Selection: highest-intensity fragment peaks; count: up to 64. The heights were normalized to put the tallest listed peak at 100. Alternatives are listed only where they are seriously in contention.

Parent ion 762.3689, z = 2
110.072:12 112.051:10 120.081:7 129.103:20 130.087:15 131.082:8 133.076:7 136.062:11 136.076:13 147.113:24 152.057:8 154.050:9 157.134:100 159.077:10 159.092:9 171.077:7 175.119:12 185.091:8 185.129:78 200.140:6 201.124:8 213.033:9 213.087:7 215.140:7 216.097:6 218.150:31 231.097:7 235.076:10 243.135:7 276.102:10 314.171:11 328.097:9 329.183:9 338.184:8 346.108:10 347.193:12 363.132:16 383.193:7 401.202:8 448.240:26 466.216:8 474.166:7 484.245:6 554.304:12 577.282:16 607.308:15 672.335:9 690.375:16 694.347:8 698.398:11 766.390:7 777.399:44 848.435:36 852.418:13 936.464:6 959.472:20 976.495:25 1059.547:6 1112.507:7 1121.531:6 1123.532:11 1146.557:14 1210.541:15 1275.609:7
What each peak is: 147.113 [y1], 218.150 [y2], 347.193 [y3], 448.240 [y4], 577.282 [y5], 777.399 [y7], 848.435 [y8], 976.495 [y9], 1123.532 [y10], 185.129 [b2], 314.171 [b3], 401.202 [b4], 129.103 [y1-H2O], 130.087 [y1-NH3], 200.140 [y2-H2O], 201.124 [y2-NH3], 329.183 [y3-H2O], 959.472 [y9-NH3], 1146.557 [y11-CH4SO], 1275.609 [y12-CH4SO], 383.193 [b4-H2O], 157.134 [a2], 131.082 [internal AS-CO], 159.077 [internal AS], 213.087 [internal ET-H2O], 215.140 [internal LE-CO], 231.097 [internal ET], 235.076 [internal SM[+15.9949]], 243.135 [internal LE], 276.102 [internal M[+15.9949]Q], 363.132 [internal SM[+15.9949]Q]
Suggested sequence: ALESM[+15.9949]QASLETEAK
Conf.: 99%
Formula: C62H106N16O26S | Theoretical neutral mass: 1522.7185 Da | Share of listed intensity explained: 67% | Protein match: Myosin-4 (unc-54, P02566) | Location: 1602-1615 | Protein's organism: Caenorhabditis elegans

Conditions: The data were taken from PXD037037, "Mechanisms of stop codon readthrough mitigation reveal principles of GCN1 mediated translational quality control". The study covers Caenorhabditis elegans and Homo sapiens. Proteolysis: trypsin. Data were collected with HCD fragmentation on Q Exactive HF.